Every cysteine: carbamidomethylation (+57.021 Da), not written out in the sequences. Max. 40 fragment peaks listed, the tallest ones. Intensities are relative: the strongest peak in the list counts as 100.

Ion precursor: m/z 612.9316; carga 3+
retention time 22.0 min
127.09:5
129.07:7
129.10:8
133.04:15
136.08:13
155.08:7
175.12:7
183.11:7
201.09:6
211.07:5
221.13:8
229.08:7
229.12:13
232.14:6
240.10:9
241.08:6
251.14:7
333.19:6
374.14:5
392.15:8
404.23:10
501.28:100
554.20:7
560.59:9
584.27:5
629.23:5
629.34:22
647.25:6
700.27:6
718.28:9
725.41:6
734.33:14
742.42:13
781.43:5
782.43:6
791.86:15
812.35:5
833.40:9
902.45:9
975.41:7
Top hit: EQCTAGAGCCLQPATGR
Confidence: almost certain, 99%
PTMs: only the fixed ones
Molecular formula: C70H117N25O27S3
Monoisotopic mass: 1835.7713 Da
Mass error: +0.9 ppm
Matched intensity: 57%
Protein: Tenascin (TNC, P24821)
Location: 138-154
Residues the ladder does not order: E1-G6, G8-C9
Assignments:
- y5+, 501.28
- y6+, 629.34
- imm. C(cam), 133.04
- y7+, 742.42
- y4+, 404.23
- y8+, 902.45
- b2-H2O+, 240.10
- b7+, 718.28
- y5++, 251.14
- y1+, 175.12
- internal AG, 129.07
- b7-H2O+, 700.27
- b6+, 647.25
- y3+, 333.19
- b2-NH3+, 241.08
- y2+, 232.14
- b6-H2O+, 629.23

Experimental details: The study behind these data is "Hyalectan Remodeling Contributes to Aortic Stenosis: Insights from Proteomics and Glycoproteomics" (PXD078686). Species sampled: Homo sapiens. The sample: material: aortic valve leaflet; extract: 4 M guanidine hydrochloride extract (core matrisome), deglycosylated. Peptides were produced with trypsin as the protease. Mass spectrometer: Q Exactive HF. Fragmentation method: HCD.